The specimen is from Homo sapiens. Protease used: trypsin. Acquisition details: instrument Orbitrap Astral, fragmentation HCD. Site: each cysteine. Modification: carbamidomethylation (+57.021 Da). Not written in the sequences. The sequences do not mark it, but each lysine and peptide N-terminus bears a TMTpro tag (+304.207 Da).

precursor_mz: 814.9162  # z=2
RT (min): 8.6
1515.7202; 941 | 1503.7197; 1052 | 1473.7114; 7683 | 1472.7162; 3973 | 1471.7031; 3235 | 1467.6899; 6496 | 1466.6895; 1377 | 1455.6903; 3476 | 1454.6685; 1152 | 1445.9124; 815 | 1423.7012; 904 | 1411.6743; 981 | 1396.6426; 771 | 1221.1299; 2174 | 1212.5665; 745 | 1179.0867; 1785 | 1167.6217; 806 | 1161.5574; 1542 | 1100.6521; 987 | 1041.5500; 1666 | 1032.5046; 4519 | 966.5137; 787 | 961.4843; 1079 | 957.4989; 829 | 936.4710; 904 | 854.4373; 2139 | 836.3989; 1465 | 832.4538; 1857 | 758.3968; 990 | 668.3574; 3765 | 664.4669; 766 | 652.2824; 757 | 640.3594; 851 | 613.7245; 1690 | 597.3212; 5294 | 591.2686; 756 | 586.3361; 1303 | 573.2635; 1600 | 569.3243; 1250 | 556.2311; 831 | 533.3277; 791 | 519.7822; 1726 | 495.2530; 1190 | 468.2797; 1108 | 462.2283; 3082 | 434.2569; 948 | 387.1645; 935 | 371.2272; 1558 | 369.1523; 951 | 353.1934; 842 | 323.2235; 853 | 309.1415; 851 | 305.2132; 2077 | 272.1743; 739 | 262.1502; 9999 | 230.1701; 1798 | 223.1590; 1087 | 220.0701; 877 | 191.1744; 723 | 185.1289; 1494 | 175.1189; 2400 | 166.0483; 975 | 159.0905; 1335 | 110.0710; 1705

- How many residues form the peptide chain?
  11 residues.

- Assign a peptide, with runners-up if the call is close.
  1. YEAWLAEAESR, 0.99

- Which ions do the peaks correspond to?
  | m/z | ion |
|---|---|
| 175.12 | y1 |
| 262.15 | y2 |
| 462.23 | y4 |
| 591.27 | y5 |
| 961.48 | y8 |
| 1032.50 | y9 |
| 1161.56 | y10 |
| 468.28 | b1 |
| 597.32 | b2 |
| 668.36 | b3 |
| 854.44 | b4 |
| 1167.62 | b7 |
| 573.26 | y5-H2O |
| 569.32 | a2 |
| 640.36 | a3 |
| 387.16 | internal-EAW |
| 159.09 | immonium W |
| 305.21 | whole tag |

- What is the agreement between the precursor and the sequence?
  Error in ppm: +0.7 (calculated m/z 814.9156).

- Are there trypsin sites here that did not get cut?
  Zero.